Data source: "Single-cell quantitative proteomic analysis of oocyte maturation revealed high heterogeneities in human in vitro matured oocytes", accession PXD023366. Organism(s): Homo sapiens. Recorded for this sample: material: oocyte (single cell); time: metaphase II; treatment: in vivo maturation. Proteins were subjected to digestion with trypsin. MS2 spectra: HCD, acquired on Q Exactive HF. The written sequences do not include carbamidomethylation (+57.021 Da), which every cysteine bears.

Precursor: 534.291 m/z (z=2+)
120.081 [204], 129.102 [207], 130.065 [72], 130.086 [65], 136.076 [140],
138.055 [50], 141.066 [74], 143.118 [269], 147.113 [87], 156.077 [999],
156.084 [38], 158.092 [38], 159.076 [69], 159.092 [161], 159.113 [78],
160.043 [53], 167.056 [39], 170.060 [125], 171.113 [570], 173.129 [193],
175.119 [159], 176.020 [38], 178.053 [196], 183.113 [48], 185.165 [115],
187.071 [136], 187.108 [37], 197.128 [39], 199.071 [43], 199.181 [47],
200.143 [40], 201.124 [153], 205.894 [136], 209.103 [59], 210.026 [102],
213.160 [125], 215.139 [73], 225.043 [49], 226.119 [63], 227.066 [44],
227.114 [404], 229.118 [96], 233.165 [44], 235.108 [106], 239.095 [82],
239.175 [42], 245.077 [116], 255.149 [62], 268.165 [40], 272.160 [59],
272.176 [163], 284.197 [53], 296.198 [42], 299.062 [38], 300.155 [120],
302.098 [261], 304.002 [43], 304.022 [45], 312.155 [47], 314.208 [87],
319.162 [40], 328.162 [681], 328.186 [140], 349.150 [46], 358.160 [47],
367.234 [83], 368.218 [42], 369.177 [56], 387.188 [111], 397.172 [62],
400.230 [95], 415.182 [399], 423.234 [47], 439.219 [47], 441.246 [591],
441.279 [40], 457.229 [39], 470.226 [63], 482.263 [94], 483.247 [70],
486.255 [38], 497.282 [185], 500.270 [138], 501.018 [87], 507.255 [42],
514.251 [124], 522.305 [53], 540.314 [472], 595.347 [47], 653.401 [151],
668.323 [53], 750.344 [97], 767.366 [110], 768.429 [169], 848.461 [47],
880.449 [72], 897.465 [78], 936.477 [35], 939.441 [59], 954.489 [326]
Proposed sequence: LGEDIVITAH (firm)
Monoisotopic mass: 1066.5659 Da
Bonds covered: 9 of 9
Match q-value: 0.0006
Protein: Acyl-coenzyme A thioesterase 13 (ACOT13, Q9NPJ3)
Position in protein: 96-105
Peptide ends: one end was not made by the enzyme
Order taken from the database: none
What each peak is: a2 at 143.118 | y1 at 156.077 | int GE-CO at 159.076 | b2 at 171.113 | int IV-CO at 185.165 | int GE at 187.071 | int IT-H2O at 197.128 | int DI-CO at 201.124 | y2-H2O at 209.103 | int IV at 213.160 | int IT at 215.139 | int ED-H2O at 227.066 | y2 at 227.114 | int DI at 229.118 | int ED at 245.077 | a3 at 272.160 | int VIT-H2O at 296.198 | b3 at 300.155 | int GED at 302.098 | int VIT at 314.208 | y3 at 328.162 | int DIV at 328.186 | int EDI at 358.160 | a4 at 387.188 | b4-H2O at 397.172 | b4 at 415.182 | y4-H2O at 423.234 | y4 at 441.246 | int EDIV at 457.229 | y5-H2O at 522.305 | y5 at 540.314 | y6 at 653.401 | y7 at 768.429 | y8 at 897.465 | y9-H2O at 936.477 | y9 at 954.489